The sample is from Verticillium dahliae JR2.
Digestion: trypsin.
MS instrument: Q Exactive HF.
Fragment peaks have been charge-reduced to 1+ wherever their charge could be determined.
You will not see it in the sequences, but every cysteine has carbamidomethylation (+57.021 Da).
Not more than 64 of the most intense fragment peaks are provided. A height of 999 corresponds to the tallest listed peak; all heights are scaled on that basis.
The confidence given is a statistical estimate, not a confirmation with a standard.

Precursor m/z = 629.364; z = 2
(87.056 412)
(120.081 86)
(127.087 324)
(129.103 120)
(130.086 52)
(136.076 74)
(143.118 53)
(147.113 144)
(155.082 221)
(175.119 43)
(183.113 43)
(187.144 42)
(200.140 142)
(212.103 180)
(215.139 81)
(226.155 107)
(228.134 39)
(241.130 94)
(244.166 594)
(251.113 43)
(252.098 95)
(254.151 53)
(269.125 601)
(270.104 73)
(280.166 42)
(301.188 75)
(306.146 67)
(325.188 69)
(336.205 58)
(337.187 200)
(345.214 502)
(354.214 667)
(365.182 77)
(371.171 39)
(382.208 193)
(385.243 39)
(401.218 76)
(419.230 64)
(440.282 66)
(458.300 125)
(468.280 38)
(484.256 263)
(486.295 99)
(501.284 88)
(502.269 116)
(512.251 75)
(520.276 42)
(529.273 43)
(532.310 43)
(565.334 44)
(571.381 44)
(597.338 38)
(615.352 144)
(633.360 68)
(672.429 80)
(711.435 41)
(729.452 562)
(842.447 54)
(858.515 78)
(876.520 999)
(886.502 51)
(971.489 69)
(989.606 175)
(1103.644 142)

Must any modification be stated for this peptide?
No.

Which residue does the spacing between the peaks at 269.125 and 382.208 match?
Gap of 113.083 observed, consistent with residue mass 113.084 for leucine or isoleucine (L/I).

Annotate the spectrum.
147.113 y1 +K; 244.166 y2 +P; 345.214 y3 +T; 458.300 y4 +I; 571.381 y5 +I; 672.429 y6 +T; 729.452 y7 +G; 876.520 y8 +F; 989.606 y9 +I; 1103.644 y10 +N; 155.082 b2 +GP; 269.125 b3 +N; 382.208 b4 +I; 529.273 b5 +F; 129.103 y1-H2O; 130.086 y1-NH3; 226.155 y2-H2O; 711.435 y7-H2O; 858.515 y8-H2O; 251.113 b3-H2O; 252.098 b3-NH3; 365.182 b4-NH3; 512.251 b5-NH3; 127.087 a2; 241.130 a3; 354.214 a4; 501.284 a5; 187.144 int. TI-CO; 200.140 int. NI-CO; 212.103 int. PN; 215.139 int. TI; 228.134 int. NI; 306.146 int. FGT; 325.188 int. PNI; 385.243 int. GTII; 419.230 int. IFGT; 87.056 imm(N); 120.081 imm(F)

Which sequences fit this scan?
GPNIFGTIITPK
P(correct): 99%